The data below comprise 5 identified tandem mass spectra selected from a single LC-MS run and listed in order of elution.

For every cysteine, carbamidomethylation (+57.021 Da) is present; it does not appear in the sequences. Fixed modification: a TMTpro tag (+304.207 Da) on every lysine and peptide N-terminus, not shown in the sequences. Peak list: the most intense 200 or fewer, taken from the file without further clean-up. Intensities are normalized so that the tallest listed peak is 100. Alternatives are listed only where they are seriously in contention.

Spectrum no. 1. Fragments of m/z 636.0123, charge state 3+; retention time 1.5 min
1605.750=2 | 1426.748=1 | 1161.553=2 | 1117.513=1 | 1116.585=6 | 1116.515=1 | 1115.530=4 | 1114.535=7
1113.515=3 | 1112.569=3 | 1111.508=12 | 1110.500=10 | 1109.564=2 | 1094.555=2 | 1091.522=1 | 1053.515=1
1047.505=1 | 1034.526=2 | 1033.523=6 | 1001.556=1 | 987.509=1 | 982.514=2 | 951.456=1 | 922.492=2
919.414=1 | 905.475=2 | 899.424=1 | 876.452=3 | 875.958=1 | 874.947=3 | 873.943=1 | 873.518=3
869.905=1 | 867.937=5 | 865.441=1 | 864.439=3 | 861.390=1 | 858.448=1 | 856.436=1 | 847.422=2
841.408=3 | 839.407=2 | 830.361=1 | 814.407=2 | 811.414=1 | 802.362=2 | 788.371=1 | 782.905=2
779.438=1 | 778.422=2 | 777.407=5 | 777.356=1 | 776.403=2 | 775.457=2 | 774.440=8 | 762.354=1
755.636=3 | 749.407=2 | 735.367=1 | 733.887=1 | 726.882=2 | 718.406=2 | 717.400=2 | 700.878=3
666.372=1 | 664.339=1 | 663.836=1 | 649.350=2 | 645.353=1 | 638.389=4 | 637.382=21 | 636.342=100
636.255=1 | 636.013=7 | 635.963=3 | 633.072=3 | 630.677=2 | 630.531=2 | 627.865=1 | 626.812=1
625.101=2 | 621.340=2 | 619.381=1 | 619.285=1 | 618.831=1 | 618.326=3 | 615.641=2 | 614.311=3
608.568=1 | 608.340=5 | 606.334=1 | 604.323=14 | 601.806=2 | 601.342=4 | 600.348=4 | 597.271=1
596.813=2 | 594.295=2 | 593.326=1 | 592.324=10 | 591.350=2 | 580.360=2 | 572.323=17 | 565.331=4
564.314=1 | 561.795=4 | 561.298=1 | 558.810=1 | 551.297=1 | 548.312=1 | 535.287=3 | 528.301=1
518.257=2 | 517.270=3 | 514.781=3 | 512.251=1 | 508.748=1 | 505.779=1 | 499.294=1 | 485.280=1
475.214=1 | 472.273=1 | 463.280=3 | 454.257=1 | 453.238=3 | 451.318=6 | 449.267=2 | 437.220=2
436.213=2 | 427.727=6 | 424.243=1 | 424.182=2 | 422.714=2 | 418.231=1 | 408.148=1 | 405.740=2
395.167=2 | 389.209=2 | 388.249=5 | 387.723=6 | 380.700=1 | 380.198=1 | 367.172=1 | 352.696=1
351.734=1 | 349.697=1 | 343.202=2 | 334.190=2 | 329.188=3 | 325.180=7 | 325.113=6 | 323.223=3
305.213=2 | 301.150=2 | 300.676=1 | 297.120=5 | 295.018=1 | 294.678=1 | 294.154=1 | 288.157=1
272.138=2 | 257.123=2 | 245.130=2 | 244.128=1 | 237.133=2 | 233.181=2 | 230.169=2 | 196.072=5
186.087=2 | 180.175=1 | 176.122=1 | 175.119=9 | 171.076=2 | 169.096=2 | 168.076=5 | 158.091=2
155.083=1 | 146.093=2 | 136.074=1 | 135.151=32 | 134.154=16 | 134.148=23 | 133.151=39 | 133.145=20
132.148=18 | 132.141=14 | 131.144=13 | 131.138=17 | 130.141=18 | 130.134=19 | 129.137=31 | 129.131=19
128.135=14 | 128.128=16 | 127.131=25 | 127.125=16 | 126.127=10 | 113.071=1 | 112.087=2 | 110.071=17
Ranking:
- GTEGQQQVHGEK, confident, 99%
Formula: C68[13C]14H134N20[15N]4O27
Theoretical neutral mass: 1905.0201 Da
Precursor mass error: -2.7 ppm
Matched intensity: 47%
Cleavages seen: 9 of 11
Protein: Protein lifeguard 2 (FAIM2, Q9BWQ8)
Order taken from the database: G1-T2, H9-G10
Fragment annotation: tag reporter = 133.151; tag reporter = 135.151; tag reporter = 129.137; tag reporter = 127.131; tag reporter = 134.148; tag reporter = 133.145; tag reporter = 129.131; tag reporter = 130.134; tag reporter = 130.141; tag reporter = 132.148; tag reporter = 131.138; immonium H = 110.071; tag reporter = 134.154; tag reporter = 127.125; tag reporter = 128.128; tag reporter = 132.141; tag reporter = 128.135; tag reporter = 131.144; tag reporter = 126.127; b3 = 592.324; y4 = 774.440; prec 3+ = 636.013; y1 = 451.318; b7 = 1033.523; y4 2+ = 387.723; b5 = 777.407; b2 = 463.280; y5 = 873.518; tag ion = 305.213; b6 = 905.475; b7 iso1 = 1034.526; y2 = 580.360; a5 = 749.407; b4 = 649.350; y6 = 1001.556; b9-NH3 2+ = 626.812; y3-H2O = 619.381; b10 2+ iso1 = 664.339; b3 iso1 = 593.326; b10 2+ = 663.836

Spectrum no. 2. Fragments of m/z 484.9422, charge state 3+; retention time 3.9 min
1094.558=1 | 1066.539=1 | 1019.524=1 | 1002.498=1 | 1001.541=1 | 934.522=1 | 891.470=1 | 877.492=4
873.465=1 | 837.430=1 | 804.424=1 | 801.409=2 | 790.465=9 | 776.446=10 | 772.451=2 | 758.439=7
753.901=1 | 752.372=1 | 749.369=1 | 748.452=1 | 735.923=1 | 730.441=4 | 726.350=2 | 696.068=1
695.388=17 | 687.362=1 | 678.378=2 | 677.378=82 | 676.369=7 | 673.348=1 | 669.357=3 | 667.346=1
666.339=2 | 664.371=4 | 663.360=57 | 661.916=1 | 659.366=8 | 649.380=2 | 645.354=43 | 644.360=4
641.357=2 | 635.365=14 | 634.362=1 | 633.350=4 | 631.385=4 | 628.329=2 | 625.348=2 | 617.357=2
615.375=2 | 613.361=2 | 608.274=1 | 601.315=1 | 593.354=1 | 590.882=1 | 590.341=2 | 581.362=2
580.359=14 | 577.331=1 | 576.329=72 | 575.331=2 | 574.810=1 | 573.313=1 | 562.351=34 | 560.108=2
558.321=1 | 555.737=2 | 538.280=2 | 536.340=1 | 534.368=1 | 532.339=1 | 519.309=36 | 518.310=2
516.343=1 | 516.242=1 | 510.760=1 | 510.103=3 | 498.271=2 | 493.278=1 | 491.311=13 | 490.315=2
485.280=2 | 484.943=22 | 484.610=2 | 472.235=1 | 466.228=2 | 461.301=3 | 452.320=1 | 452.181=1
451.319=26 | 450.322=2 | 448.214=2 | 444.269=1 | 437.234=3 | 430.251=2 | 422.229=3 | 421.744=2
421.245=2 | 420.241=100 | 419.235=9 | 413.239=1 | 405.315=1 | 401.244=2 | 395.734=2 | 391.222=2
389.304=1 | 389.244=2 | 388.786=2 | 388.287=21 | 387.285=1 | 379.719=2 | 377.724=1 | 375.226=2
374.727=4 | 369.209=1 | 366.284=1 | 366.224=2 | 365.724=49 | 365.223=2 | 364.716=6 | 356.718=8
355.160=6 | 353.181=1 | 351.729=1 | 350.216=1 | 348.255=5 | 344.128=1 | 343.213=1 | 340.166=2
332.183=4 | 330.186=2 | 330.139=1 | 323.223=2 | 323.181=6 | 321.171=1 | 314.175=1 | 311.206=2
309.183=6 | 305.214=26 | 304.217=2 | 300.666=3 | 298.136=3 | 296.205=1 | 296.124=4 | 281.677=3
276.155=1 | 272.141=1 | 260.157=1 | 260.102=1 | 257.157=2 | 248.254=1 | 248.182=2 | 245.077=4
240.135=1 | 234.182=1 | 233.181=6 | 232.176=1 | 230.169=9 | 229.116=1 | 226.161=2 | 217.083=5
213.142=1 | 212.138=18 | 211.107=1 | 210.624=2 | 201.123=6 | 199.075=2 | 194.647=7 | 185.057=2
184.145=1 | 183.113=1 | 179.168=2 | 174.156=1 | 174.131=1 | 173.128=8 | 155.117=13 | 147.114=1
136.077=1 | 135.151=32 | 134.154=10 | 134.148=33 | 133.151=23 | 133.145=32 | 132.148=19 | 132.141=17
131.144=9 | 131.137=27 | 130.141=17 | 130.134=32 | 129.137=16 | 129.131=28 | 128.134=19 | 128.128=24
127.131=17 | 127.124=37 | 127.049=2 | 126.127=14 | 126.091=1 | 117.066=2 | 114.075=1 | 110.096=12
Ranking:
- DVGSLD[Dehydrated]EK, probable, 90%
Formula: C51[13C]14H107N11[15N]4O21
Theoretical neutral mass: 1451.8117 Da
Precursor mass error: -4.8 ppm
Matched intensity: 72%
Cleavages seen: 7 of 7
Protein: Protein S100-A13 (S100A13, Q99584)
Order taken from the database: none
Fragment annotation: b1 = 420.241; y3 = 677.378; b3 = 576.329; b4 = 663.360; b4-H2O = 645.354; tag reporter = 127.124; b2 = 519.309; y2-H2O = 562.351; tag reporter = 134.148; tag reporter = 133.145; tag reporter = 135.151; tag reporter = 130.134; tag reporter = 129.131; tag reporter = 131.137; tag ion = 305.214; y1 = 451.319; tag reporter = 128.128; tag reporter = 133.151; prec 3+ = 484.943; tag reporter = 128.134; tag reporter = 132.148; tag reporter = 130.141; tag reporter = 127.131; tag reporter = 132.141; tag reporter = 129.137; tag reporter = 126.127; y2 = 580.359; a4 = 635.365; a2 = 491.311; tag reporter = 134.154; b5 = 776.446; y4 = 790.465; tag reporter = 131.144; y3-H2O = 659.366; int. SL-CO = 173.128; b5-H2O = 758.439; int. GSLD[Dehydrated] = 355.160; int. SL = 201.123; y5 = 877.492; y2-H2O 2+ = 281.677; int. SLD[Dehydrated] = 298.136; y4 2+ = 395.734; prec 3+ iso1 = 485.280; y3-H2O 2+ = 330.186; y4-H2O = 772.451; y3 iso1 = 678.378; y1 2+ = 226.161; b1 iso1 = 421.245; y2 iso1 = 581.362; int. LD[Dehydrated] = 211.107; y6 = 934.522; b6 = 873.465; b3-H2O = 558.321; int. LD[Dehydrated]-CO = 183.113; y1 iso1 = 452.320; a5 = 748.452; b3 iso1 = 577.331; int. SL-CO iso1 = 174.131; b7 = 1002.498

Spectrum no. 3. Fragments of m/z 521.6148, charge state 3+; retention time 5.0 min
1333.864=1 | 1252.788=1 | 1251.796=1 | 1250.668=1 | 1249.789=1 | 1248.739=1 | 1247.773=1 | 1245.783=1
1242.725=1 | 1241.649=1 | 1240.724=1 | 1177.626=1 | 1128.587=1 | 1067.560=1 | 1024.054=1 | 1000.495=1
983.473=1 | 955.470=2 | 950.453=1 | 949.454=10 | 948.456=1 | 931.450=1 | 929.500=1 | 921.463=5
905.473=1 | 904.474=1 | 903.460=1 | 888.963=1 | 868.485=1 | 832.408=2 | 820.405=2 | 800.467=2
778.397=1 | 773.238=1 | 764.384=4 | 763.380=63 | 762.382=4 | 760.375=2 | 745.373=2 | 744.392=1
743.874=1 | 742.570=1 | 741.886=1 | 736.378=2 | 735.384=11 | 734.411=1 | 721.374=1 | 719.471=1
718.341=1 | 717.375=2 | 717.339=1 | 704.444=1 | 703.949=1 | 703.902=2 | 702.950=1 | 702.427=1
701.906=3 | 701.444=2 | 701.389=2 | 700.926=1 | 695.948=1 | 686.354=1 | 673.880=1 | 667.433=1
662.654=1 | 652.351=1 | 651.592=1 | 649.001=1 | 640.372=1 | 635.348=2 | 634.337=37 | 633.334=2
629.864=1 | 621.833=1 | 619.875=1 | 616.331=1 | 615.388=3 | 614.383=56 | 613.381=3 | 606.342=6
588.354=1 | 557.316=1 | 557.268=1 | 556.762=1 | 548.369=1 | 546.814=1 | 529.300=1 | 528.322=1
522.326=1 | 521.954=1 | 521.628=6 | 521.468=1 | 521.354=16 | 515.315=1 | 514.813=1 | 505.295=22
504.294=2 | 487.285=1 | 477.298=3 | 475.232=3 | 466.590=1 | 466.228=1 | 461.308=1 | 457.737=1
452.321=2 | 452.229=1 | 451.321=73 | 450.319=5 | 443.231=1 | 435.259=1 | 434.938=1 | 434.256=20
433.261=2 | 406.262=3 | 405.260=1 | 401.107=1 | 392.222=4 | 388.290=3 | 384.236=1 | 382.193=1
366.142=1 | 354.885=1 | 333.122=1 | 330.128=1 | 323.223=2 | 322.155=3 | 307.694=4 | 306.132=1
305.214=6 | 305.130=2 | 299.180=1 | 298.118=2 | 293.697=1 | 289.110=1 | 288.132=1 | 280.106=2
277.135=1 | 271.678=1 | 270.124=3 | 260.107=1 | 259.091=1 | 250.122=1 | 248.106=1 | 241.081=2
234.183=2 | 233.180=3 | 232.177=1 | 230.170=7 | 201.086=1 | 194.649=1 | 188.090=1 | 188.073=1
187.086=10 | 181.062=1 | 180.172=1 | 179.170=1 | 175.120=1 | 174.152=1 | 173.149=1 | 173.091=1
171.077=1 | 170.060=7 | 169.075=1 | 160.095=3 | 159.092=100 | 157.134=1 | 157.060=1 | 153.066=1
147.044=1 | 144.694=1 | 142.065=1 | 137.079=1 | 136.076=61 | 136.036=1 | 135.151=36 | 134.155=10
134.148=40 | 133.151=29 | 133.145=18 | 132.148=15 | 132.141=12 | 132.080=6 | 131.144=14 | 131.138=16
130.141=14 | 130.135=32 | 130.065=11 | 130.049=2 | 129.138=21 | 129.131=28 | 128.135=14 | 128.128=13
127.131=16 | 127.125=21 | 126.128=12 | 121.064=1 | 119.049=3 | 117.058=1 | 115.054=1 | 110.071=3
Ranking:
- EAEEWYK, confident, 99%
Formula: C60[13C]14H109N11[15N]4O21
Theoretical neutral mass: 1561.8274 Da
Precursor mass error: -3.1 ppm
Matched intensity: 81%
Cleavages seen: 6 of 6
Order taken from the database: none
Fragment annotation: immonium W = 159.092; y1 = 451.321; b4 = 763.380; immonium Y = 136.076; y2 = 614.383; tag reporter = 134.148; b3 = 634.337; tag reporter = 135.151; tag reporter = 130.135; tag reporter = 133.151; tag reporter = 129.131; b2 = 505.295; tag reporter = 127.125; tag reporter = 129.138; b1 = 434.256; tag reporter = 133.145; tag reporter = 127.131; tag reporter = 131.138; tag reporter = 132.148; tag reporter = 128.135; tag reporter = 130.141; tag reporter = 131.144; tag reporter = 128.128; tag reporter = 132.141; tag reporter = 126.128; a4 = 735.384; tag reporter = 134.155; b5 = 949.454; a3 = 606.342; tag ion = 305.214; a5 = 921.463; b4 iso1 = 764.384; y2 2+ = 307.694; y3-NH3 2+ = 392.222; a2 = 477.298; immonium W iso1 = 160.095; y2 iso1 = 615.388; a1 = 406.262; int. EE-H2O = 241.081; b4-H2O = 745.373; y3 = 800.467; y1 iso1 = 452.321; int. AE = 201.086; b2-H2O = 487.285; immonium Y iso1 = 137.079; y2-NH3 2+ = 299.180; b1 iso1 = 435.259; b5-H2O = 931.450; y4 = 929.500; int. AEE = 330.128; int. AE-CO = 173.091; b5 iso1 = 950.453; int. EE = 259.091; b3-H2O = 616.331

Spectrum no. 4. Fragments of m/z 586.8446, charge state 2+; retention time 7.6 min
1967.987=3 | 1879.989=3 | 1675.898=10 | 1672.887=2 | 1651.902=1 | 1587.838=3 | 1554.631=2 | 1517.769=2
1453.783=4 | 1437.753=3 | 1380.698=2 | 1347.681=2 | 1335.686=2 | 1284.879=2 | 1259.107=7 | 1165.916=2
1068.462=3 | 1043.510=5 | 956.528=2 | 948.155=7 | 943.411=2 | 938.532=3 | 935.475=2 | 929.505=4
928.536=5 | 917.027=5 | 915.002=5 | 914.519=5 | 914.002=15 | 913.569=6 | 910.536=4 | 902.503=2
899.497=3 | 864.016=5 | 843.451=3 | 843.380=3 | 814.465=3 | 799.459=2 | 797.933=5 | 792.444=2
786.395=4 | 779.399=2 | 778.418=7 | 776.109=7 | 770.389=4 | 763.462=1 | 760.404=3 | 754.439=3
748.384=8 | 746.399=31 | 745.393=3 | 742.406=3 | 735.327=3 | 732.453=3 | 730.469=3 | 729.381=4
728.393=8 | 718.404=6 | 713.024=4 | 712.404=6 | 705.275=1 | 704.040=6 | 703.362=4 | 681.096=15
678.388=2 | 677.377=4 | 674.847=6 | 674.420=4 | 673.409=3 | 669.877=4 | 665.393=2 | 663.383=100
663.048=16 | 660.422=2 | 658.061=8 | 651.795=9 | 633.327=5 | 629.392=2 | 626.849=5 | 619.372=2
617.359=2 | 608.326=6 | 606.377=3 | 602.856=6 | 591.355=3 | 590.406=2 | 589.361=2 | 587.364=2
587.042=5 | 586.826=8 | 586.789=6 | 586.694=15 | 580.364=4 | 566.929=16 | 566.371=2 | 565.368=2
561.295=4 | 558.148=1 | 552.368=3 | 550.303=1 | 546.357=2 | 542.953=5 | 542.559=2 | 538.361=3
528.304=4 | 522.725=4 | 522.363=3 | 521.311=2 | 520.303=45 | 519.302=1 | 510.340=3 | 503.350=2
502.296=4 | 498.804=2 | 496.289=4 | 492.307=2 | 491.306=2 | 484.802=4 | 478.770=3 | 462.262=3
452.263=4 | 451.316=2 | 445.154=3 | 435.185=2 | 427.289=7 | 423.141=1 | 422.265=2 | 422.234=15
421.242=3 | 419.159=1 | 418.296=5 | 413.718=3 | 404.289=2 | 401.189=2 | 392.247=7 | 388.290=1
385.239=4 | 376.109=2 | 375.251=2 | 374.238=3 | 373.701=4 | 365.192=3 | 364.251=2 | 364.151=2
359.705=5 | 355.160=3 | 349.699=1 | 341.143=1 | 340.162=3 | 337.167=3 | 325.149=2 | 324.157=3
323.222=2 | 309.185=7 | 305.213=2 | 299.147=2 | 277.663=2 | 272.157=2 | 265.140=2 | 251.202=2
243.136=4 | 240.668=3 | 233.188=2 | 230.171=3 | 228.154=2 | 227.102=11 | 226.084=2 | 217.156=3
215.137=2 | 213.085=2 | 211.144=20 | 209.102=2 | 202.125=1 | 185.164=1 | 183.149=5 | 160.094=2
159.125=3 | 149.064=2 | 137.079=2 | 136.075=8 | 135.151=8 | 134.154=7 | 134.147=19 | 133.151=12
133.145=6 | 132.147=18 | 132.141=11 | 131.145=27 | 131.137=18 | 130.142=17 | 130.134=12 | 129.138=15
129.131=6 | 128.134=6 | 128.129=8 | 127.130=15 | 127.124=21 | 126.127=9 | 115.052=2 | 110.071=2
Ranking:
- SQPEPLVV, probable, 95%
Formula: C47[13C]7H90N10[15N]2O16
Theoretical neutral mass: 1171.6773 Da
Precursor mass error: -2.3 ppm
Matched intensity: 34%
Cleavages seen: 6 of 7
Protein: Methanethiol oxidase (SELENBP1, Q13228)
Order taken from the database: none
Fragment annotation: b2 = 520.303; b4 = 746.399; tag reporter = 131.145; tag reporter = 127.124; tag reporter = 134.147; tag reporter = 131.137; tag reporter = 132.147; tag reporter = 130.142; tag reporter = 127.130; tag reporter = 129.138; tag reporter = 133.151; tag reporter = 130.134; tag reporter = 132.141; tag reporter = 126.127; tag reporter = 135.151; b4-H2O = 728.393; tag reporter = 128.129; tag reporter = 134.154; y4 = 427.289; b1 = 392.247; tag reporter = 133.145; a4 = 718.404; tag reporter = 129.131; tag reporter = 128.134; a6 = 928.536; b2-H2O = 502.296; b4-NH3 = 729.381; b6-H2O = 938.532; y2 = 217.156; b5 = 843.451; tag ion = 305.213; b6 = 956.528; b3 = 617.359; a1 = 364.251; b2 iso1 = 521.311; a3 = 589.361

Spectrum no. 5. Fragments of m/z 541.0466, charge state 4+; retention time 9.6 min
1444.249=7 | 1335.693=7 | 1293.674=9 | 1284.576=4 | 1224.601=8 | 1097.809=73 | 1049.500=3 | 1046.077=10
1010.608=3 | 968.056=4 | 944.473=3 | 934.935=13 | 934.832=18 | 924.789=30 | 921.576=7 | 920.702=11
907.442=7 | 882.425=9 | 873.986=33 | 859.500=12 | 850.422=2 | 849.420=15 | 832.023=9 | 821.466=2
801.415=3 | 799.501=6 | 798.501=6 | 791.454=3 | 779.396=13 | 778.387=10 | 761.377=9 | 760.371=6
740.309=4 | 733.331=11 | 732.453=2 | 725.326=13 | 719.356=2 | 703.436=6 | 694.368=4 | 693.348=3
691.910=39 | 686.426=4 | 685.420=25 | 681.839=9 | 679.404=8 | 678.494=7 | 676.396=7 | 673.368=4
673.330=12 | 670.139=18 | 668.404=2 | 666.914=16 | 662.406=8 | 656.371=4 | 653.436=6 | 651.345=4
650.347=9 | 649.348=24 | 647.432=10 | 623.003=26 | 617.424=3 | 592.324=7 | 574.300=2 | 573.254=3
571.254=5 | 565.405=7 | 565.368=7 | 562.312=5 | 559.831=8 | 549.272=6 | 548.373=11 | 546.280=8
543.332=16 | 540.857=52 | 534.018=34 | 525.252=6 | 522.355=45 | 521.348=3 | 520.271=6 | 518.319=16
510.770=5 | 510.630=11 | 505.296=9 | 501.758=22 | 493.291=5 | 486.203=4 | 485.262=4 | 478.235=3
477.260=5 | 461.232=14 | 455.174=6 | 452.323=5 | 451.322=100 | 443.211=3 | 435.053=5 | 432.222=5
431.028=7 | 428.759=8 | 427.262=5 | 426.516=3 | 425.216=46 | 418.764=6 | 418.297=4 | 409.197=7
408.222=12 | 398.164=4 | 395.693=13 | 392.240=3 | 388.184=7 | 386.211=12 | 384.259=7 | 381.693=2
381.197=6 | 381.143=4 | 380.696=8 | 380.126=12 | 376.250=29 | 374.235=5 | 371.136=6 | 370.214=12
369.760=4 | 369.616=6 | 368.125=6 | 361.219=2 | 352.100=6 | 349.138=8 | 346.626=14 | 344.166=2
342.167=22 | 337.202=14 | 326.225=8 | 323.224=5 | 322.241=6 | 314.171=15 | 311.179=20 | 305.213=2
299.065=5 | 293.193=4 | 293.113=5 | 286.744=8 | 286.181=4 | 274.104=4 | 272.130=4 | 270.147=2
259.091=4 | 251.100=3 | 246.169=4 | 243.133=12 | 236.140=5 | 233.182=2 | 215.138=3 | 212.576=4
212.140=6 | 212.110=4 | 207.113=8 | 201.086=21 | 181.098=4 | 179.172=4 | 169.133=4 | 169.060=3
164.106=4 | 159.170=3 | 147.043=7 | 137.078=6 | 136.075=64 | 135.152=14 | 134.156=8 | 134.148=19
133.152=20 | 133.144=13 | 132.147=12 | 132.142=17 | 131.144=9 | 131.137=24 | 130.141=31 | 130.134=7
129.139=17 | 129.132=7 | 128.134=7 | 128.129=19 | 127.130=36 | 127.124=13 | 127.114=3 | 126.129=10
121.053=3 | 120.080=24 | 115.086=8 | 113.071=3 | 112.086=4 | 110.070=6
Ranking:
- AEGSEAAELAEIYAK as its M+1 isotope, confident, 99%
Formula: C83[13C]14H156N18[15N]4O32
Theoretical neutral mass: 2159.1607 Da
Matched intensity: 35%
Cleavages seen: 11 of 14
Protein: ATP-binding cassette sub-family F member 3 (ABCF3, Q9NUQ8)
Order taken from the database: A7-E8, L9-E11
Fragment annotation: y1 = 451.322; immonium Y = 136.075; y2 = 522.355; tag reporter = 127.130; tag reporter = 130.141; b1 = 376.250; y3 = 685.420; b4 = 649.348; tag reporter = 131.137; tag reporter = 133.152; tag reporter = 128.129; tag reporter = 134.148; tag reporter = 129.139; tag reporter = 132.142; b6 = 849.420; int. AEL = 314.171; tag reporter = 135.152; tag reporter = 133.144; tag reporter = 127.124; b5 iso1 = 779.396; tag reporter = 132.147; b5 = 778.387; tag reporter = 126.129; b5-H2O iso1 = 761.377; tag reporter = 131.144; b2 = 505.296; b4 iso1 = 650.347; tag reporter = 134.156; tag reporter = 128.134; tag reporter = 129.132; tag reporter = 130.134; y4 = 798.501; b5-H2O = 760.371; y4 iso1 = 799.501; immonium Y iso1 = 137.078; b3 = 562.312; y1 iso1 = 452.323; y3 iso1 = 686.426; b4 iso2 = 651.345; y9 2+ = 656.371; int. EGS = 274.104; int. ELAE = 443.211; b8 = 1049.500; b6 iso1 = 850.422; y3-NH3 = 668.404; tag ion = 305.213

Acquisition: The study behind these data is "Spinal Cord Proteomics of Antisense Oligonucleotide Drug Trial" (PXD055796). Sample organism: Homo sapiens. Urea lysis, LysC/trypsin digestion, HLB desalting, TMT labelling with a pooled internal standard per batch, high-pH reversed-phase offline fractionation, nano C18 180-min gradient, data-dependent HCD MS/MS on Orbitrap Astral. Sample details: run type: fraction series; material: spinal cord tissue; extract: high-pH reversed-phase peptide fraction; fraction: 54. The protein sample was treated with trypsin for digestion. MS instrument: Orbitrap Astral | fragmentation: HCD.